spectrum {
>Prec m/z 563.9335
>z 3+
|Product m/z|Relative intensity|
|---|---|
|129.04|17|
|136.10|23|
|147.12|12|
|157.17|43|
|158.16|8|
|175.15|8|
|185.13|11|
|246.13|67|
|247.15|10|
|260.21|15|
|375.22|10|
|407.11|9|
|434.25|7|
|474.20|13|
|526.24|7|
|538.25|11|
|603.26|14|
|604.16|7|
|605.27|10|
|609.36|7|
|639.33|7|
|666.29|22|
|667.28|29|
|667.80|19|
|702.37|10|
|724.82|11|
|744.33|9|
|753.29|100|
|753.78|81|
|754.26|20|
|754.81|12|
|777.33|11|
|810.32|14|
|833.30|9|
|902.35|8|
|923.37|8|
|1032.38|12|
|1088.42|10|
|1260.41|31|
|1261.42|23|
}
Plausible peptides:
#1 ALGDC(+57.02)DREAVEIDAR	99%
Modifications: carbamidomethylation on C5; Formula: C67H112N22O27S; Theoretical neutral mass: 1688.7788 Da; Mass error: -0.1 ppm; Bond coverage: 10 of 14; Organism: Trichodesmium erythraeum; Order taken from the database: C5-R7, E8-A9, I12-D13
Peak annotations: 753.29 y(13)^2, 246.13 y(2), 157.17 a(2) or y(1)-H2O, 667.28 y(11)^2, 603.26 y(5), 810.32 y(14)^2, 474.20 y(4), 185.13 b(2), 724.82 y(12)^2, 702.37 y(6), 744.33 y(13)-H2O^2, 175.15 y(1), 902.35 y(8), 604.16 y(5) isotope

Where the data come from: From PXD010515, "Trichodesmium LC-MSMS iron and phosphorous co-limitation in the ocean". Taxonomy: Trichodesmium erythraeum IMS101. The proteins underwent trypsin digestion. Spectrometer: Orbitrap Fusion. Low-resolution MS/MS; allow 0.5 m/z on fragment masses.